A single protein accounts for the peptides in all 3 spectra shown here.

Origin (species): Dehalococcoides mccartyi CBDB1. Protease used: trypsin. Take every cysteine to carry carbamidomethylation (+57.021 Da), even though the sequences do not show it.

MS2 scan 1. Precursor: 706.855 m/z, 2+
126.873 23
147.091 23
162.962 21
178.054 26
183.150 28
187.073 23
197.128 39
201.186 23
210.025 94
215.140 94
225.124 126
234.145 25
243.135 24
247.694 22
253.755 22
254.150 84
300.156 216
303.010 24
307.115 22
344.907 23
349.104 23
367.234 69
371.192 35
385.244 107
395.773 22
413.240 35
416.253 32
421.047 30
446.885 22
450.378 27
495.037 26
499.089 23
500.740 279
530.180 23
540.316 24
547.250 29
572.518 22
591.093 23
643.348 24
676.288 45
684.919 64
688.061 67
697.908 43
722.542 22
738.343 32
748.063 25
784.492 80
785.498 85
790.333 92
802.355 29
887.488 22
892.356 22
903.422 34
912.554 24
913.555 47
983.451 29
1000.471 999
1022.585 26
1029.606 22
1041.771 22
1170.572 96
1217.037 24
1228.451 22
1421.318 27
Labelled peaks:
y4 547.250
y5 +E 676.288
y6 +N 790.333
y7 +L 903.422
y8 +P 1000.471
y8 2+ 500.740
y10 +GL 1170.572
b2 +EL 243.135
b3 +G 300.156
b4 +L 413.240
y8-NH3 983.451
b2-H2O 225.124
a2 215.140
a4 385.244
Likeliest peptide: ELGLPLNEENER [confident, 99%]

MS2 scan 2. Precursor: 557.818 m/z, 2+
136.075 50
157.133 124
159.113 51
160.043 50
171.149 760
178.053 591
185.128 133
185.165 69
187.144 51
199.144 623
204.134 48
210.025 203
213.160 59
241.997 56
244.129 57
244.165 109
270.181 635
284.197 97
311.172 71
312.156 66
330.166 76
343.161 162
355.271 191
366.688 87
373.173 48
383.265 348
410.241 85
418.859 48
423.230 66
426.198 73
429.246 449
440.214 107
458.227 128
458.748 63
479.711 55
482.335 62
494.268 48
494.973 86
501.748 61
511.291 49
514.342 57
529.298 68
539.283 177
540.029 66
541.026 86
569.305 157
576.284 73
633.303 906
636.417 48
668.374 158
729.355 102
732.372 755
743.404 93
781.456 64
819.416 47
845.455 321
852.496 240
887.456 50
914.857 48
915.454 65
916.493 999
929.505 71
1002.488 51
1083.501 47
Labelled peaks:
y2 +GK 204.134
y5 +PGA 429.246
y6 +M[+15.9949] 576.284
y7 +G 633.303
y8 +V 732.372
y8 2+ 366.688
y9 +L 845.455
y9 2+ 423.230
y10 +A 916.493
y10 2+ 458.748
b2 +VV 199.144
b3 +A 270.181
b4 +L 383.265
b5 +V 482.335
y7-CH4SO 569.305
y9-CH4SO 781.456
y10-CH4SO 852.496
b7-H2O 668.374
a2 171.149
a4 355.271
int. AL-CO 157.133
int. AL 185.128
int. LV-CO 185.165
int. LV 213.160
int. VAL 284.197
Likeliest peptide: VVALVGM[+15.9949]PGAGK [confident, 99%]

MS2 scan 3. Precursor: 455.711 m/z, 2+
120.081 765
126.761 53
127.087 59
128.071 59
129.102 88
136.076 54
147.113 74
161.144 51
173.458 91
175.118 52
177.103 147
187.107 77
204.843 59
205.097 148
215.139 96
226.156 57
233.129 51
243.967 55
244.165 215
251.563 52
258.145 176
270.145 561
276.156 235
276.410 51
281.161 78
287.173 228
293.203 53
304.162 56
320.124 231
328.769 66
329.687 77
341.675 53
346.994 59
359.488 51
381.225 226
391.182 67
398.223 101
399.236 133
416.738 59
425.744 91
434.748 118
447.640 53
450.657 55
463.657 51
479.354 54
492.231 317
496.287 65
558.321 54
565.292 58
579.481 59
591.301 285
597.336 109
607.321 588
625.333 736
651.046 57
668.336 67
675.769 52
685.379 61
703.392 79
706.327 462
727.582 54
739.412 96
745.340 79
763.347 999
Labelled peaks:
y1 +K 147.113
y2 +E 276.156
y3 +D 391.182
y4 +T 492.231
y5 +V 591.301
y6 +D 706.327
y7 +G 763.347
b2 +FG 205.097
b3 +D 320.124
y1-H2O 129.102
y2-H2O 258.145
y7-H2O 745.340
a2 177.103
F immonium 120.081
Likeliest peptide: FGDVTDEK [confident, 99%]

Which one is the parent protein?
Dephospho-CoA kinase (cbdbA364, A0A916KLU5).

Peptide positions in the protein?
VVALVGMPGAGK (3-14), FGDVTDEK (31-38), ELGLPLNEENER (41-52).

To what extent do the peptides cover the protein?
Of 183 residues, they cover 32 (17%).